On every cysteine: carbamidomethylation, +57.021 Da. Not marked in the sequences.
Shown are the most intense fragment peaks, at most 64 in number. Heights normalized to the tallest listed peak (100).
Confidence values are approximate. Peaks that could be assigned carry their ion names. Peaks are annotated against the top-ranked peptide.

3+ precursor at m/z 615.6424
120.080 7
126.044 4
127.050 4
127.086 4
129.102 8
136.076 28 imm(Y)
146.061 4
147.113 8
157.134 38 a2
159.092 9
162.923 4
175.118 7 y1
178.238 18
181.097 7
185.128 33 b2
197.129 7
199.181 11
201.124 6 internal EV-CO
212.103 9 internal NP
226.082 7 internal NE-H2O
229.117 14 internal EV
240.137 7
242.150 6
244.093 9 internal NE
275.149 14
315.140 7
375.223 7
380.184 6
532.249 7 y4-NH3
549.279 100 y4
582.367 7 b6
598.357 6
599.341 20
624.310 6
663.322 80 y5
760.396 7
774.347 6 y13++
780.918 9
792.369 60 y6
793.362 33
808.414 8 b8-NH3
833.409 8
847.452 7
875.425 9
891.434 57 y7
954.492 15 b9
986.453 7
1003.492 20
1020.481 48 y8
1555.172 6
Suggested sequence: ALLGLNNEEVENPNYR (0.99)
Monoisotopic mass: 1843.9064 Da
Precursor mass error: -0.6 ppm
Matched intensity: 66%
Bond coverage: 9 of 15
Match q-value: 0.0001
Neutral mass: 1843.905 Da
Stretches of unproven order: A1-L2, G4-N6, N7-E8, P13-Y15

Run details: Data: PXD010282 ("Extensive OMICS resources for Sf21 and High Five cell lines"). Organisms in this study: Spodoptera frugiperda and Trichoplusia ni. The sample: strain: High Five; material: cells; extract: tryptic peptides, high pH reversed-phase prefractionated; method: MaxQuant Andromeda peak list, HCD FTMS. enzyme=trypsin. Where isotope peaks gave a fragment's charge, it was converted to its singly charged m/z.